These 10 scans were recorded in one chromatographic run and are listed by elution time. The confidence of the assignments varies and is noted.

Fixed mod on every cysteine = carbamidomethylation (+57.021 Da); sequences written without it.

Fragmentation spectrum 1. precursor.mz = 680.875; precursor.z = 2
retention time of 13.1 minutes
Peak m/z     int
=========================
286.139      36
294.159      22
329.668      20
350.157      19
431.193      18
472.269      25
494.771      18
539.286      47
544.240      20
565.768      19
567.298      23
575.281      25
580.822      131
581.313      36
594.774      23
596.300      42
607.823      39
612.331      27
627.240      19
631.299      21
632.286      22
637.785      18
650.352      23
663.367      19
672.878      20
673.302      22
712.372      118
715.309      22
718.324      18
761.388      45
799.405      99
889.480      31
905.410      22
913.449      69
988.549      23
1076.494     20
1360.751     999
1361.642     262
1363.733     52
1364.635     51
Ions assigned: y_6 (761.388) | y_7 +K (889.480) | y_8 +V (988.549) | y_8²⁺ (494.771) | y_10²⁺ +TA (580.822) | b_5 (472.269) | b_11²⁺ (607.823) | p (1360.751)
Proposed peptides: {"TVTAVKEEMPKK": "highly likely, 90%"}
Calculated mass: 1359.7432 Da
Intensity explained: 51%
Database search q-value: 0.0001
Precursor neutral mass: 1359.735 Da
Residues the ladder does not order: T1-V2, T3-A4, E7-K11

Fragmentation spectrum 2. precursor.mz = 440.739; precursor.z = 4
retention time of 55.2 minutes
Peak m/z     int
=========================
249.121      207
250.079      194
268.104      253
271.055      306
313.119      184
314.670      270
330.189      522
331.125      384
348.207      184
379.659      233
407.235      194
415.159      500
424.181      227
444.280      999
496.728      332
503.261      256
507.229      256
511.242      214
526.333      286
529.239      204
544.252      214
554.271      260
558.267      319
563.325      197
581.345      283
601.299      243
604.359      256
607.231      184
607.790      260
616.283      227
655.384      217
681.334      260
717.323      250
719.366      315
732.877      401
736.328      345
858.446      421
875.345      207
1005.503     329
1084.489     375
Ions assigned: y_4 (444.280) | y_5 +H (581.345) | b_6 (655.384) | y_5-H2O (563.325) | y_10-H2O²⁺ (601.299)
Proposed peptides: {"ALIKDNTFEFHPISK": "about even, 60%"}
Precursor neutral mass: 1758.927 Da

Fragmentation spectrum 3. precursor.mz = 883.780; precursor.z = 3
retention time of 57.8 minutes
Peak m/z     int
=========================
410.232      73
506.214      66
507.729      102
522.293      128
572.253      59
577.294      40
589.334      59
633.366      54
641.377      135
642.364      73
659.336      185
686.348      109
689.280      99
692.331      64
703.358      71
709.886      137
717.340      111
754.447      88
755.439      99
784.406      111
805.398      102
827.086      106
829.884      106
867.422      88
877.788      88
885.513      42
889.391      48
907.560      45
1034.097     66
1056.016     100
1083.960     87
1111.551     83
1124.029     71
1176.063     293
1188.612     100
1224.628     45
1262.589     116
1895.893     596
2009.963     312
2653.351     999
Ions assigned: y_6 (703.358) | y_11²⁺ (659.336) | y_17 (1895.893) | y_20²⁺ +NVL (1111.551) | y_21²⁺ +E (1176.063) | y_22³⁺ +K (827.086) | b_7 (754.447) | y_6-NH3 (686.348) | b_4-H2O (410.232) | p-H2O³⁺ (877.788)
Proposed peptides: {"LGKENVLYTAGADLEKEDDAEIQK": "about even, 60%"}
Precursor neutral mass: 2648.318 Da

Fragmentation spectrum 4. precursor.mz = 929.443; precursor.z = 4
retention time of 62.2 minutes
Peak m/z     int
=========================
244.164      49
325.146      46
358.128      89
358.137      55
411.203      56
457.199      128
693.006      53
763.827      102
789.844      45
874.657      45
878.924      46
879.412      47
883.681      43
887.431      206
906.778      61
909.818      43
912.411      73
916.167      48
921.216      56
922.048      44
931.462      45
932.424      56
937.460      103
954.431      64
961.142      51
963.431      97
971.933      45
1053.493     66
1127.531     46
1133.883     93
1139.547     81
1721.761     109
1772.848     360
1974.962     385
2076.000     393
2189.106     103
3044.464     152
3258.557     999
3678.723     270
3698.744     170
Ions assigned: y_2 +PK (244.164) | y_16 (1772.848) | y_17²⁺ +T (937.460) | y_18 +T (1974.962) | y_19 +T (2076.000) | y_20 +L (2189.106) | y_29 (3258.557) | b_4 (358.137) | b_5 +V (457.199) | b_14²⁺ (763.827) | b_18²⁺ (971.933) | b_17-H2O²⁺ (912.411) | b_18-NH3²⁺ (963.431)
Proposed peptides: {"DANGVSQYYDKNGNLTTTPLNGVDYHYVGDAQPK": "about even, 60%"}
Precursor neutral mass: 3713.743 Da

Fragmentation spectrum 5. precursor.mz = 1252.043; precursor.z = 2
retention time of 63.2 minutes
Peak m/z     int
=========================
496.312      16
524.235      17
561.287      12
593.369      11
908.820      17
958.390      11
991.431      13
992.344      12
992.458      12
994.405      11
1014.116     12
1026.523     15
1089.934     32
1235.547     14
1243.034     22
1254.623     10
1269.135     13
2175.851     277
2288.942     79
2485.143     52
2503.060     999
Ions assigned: y_19 (2175.851) | y_20 +I (2288.942) | b_5 (496.312) | b_6 +P (593.369) | p-H2O²⁺ (1243.034) | p (2503.060)
Proposed peptides: {"TLIPAPSTEDNTCACSECAFMK": "about even, 60%"}
Precursor neutral mass: 2502.071 Da

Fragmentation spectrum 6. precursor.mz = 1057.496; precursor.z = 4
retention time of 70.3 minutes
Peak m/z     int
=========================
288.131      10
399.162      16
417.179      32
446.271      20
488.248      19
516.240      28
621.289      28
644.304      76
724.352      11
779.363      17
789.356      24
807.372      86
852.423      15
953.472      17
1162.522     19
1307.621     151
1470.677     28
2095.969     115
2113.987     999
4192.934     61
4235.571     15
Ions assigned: b_19 (2113.987) | b_19-H2O (2095.969)
Proposed peptides: {"GSMILDICTKYLGDQDATMSILDISMM(+15.99)TGFSPDVEDLK": "less likely, 15%", "GSMILDICTKYLGDQDATMSILDISM(+15.99)MTGFSPDVEDLK": "less likely, 15%", "GSMILDICTKYLGDQDATM(+15.99)SILDISMMTGFSPDVEDLK": "less likely, 15%", "GSM(+15.99)ILDICTKYLGDQDATMSILDISMMTGFSPDVEDLK": "less likely, 10%"}
Localization is not certain.
Precursor neutral mass: 4225.955 Da

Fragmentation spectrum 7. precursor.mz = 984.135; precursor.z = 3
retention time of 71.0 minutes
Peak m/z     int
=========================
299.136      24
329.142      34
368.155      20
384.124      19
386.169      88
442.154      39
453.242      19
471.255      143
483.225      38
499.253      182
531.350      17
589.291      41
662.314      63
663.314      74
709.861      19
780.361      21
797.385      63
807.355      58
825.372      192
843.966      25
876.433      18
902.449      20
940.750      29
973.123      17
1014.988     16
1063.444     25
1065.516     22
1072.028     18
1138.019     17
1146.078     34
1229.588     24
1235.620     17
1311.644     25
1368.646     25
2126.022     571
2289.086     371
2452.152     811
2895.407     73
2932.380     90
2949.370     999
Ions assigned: y_5 (531.350) | y_20²⁺ (1014.988) | y_21 +P (2126.022) | y_22 +Y (2289.086) | y_23 +Y (2452.152) | y_25²⁺ +GI (1311.644) | y_26²⁺ +N (1368.646) | b_3 +DVN (329.142) | b_4 +G (386.169) | b_5 +I (499.253) | b_6 +Y (662.314) | b_7 +Y (825.372) | b_4-H2O (368.155) | b_7-H2O (807.355) | a_5 (471.255) | a_7 (797.385) | int PDND (442.154)
Proposed peptides: {"DVNGIYYPDNDPDLEGGDGDGKLTLGIK": "highly likely, 90%"}
Calculated mass: 2949.3880 Da
Intensity explained: 62%
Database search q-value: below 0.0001
Precursor neutral mass: 2949.383 Da
Residues the ladder does not order: D1-V2, D9-L23, T24-K28

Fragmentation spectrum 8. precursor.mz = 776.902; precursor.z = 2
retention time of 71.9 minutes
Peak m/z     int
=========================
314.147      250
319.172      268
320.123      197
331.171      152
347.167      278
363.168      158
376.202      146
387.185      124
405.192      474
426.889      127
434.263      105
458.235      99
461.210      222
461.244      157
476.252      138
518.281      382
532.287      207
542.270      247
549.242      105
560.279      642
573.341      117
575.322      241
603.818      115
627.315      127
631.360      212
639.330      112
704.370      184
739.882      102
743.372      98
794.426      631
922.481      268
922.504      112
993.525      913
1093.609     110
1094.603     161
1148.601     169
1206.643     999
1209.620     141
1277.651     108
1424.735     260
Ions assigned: y_3 +EEK (405.192) | y_4 +I (518.281) | y_5 +L (631.360) | y_6 +Y (794.426) | y_7 +Q (922.481) | y_8 +A (993.525) | y_10²⁺ +GV (575.322) | y_11 +G (1206.643) | y_11²⁺ (603.818) | y_12²⁺ +A (639.330) | y_13 +F (1424.735) | b_4 (347.167) | b_6 +GG (461.210) | b_7 +V (560.279) | b_12 (1148.601) | b_13 +E (1277.651) | y_3-H2O (387.185) | y_13-NH3²⁺ (704.370) | y_14-NH3²⁺ (739.882) | b_7-H2O (542.270) | a_4 (319.172) | a_7 (532.287)
Proposed peptides: {"GAFAGGVAQYLIEEK": "almost certain, 99%"}
Calculated mass: 1551.7933 Da
Intensity explained: 74%
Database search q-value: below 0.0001
Precursor neutral mass: 1551.789 Da
Residues the ladder does not order: G1-A2, E14-K15

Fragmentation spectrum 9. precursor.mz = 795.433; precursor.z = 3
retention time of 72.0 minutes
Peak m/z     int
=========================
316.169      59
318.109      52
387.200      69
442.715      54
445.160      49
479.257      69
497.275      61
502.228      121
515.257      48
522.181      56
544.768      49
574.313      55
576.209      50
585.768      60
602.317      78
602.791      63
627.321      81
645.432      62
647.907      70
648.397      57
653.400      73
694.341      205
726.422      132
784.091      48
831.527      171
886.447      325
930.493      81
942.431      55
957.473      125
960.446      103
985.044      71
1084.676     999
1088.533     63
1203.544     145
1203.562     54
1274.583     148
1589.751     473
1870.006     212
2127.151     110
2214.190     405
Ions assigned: y_6 (645.432) | y_8 +SV (831.527) | y_11 +PGV (1084.676) | y_13²⁺ +PL (647.907) | y_19 (1870.006) | y_20²⁺ +V (985.044) | y_22 +GT (2127.151) | y_23 +S (2214.190) | b_7 (602.317) | b_6-H2O (497.275) | b_11-NH3 (942.431)
Proposed peptides: {"AVSGTVSDNAGMPLPGVSVLVKGTK": "highly likely, 90%"}
Calculated mass: 2383.2781 Da
Intensity explained: 44%
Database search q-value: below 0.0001
Precursor neutral mass: 2383.277 Da
Residues the ladder does not order: A1-V2, G4-T5, D8-M12, P13-L14, P15-V17, S18-V19, L20-K25

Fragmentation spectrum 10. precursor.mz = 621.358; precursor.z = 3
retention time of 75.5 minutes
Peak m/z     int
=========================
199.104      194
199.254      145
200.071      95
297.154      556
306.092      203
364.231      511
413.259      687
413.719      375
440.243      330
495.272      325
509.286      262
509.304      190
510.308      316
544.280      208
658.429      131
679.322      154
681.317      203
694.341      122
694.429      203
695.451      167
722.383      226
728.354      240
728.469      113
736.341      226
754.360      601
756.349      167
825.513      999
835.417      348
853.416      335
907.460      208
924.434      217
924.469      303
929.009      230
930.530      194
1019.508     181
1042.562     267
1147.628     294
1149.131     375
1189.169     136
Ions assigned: y_7 (728.469) | y_8 +P (825.513) | y_8²⁺ (413.259) | b_3 +HIL (364.231) | b_4 +M (495.272) | b_7 +DSG (754.360) | b_8 +V (853.416) | b_9 +A (924.469) | b_6-H2O (679.322) | b_7-H2O (736.341) | b_8-H2O (835.417) | int PAQ (297.154) | int PAQIV (509.304)
Proposed peptides: {"HILMDSGVALPAQIVLGK": "highly likely, 90%"}
Calculated mass: 1861.0495 Da
Intensity explained: 48%
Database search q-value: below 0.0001
Precursor neutral mass: 1861.052 Da
Residues the ladder does not order: H1-L3, D5-G7, A12-K18

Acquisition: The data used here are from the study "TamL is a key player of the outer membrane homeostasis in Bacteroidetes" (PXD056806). The material is from Flavobacterium johnsoniae. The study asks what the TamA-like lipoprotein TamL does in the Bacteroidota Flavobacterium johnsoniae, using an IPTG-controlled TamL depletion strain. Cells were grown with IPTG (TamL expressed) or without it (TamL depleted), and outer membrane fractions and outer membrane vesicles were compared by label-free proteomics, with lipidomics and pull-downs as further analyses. Sample conditions: medium: CYE medium. Protease for the digest: trypsin. Mass spectrometer: timsTOF Pro.